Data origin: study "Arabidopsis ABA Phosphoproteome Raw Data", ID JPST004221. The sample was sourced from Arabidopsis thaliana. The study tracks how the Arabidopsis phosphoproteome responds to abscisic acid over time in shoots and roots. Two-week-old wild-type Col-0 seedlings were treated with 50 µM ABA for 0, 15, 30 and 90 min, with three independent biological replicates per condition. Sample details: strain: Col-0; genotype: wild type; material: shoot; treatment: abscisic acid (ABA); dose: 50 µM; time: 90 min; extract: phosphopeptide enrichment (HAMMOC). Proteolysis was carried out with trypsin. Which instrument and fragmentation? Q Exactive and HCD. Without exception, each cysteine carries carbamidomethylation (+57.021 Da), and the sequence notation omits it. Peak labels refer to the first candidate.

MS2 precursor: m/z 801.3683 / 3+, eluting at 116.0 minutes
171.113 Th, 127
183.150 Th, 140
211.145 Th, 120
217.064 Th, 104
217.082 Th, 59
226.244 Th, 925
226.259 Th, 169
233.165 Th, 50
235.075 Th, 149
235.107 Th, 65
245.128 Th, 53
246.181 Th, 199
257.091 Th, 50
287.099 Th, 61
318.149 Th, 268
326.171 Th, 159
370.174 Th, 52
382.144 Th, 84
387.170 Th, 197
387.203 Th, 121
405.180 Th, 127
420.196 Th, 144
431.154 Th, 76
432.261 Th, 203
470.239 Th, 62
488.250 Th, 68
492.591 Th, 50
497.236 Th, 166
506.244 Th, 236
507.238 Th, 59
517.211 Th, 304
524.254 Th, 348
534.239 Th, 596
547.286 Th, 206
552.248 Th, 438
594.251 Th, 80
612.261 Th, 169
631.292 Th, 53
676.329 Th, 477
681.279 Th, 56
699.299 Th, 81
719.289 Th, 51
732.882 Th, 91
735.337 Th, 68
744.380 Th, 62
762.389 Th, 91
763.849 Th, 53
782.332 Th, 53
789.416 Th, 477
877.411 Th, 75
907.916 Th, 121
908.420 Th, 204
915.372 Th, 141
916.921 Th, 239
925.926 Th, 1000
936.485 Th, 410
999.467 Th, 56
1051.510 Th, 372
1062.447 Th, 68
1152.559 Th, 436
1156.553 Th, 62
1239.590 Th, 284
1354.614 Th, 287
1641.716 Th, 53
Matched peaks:
171.113 → b2+
183.150 → internal-PL-CO
211.145 → internal-PL
217.064 → internal-M[+15.9949]S-H2O
217.082 → internal-TD
235.075 → internal-M[+15.9949]S
235.107 → internal-SF
245.128 → internal-FP
246.181 → y2+
287.099 → internal-DGN
318.149 → b3+
326.171 → internal-PLD
382.144 → internal-M[+15.9949]SF
387.170 → b4-H2O+
405.180 → b4+
431.154 → internal-EDW
432.261 → y3+
488.250 → b5-CH4SO+
497.236 → internal-PLDGN
524.254 → a5+
534.239 → b5-H2O+
547.286 → y4+
552.248 → b5+
612.261 → internal-PLDGNN[+0.9840]
631.292 → b6-H2O+
676.329 → y5+
744.380 → b7-H2O+
762.389 → b7+
789.416 → y6+
877.411 → b8+
916.921 → y16-H2O++
925.926 → y16++
936.485 → y7+
999.467 → y17++
1051.510 → y8+
1152.559 → y9+
1239.590 → y10+
1354.614 → y11+
Interpretation: GLM[+15.9949]SFPLDGNN[+0.9840]STDFIEDWVK, 80% / GLM[+15.9949]SFPLDGN[+0.9840]NSTDFIEDWVK, 15%
Too few site-determining ions to place the modification firmly.
Neutral mass: 2401.083 Da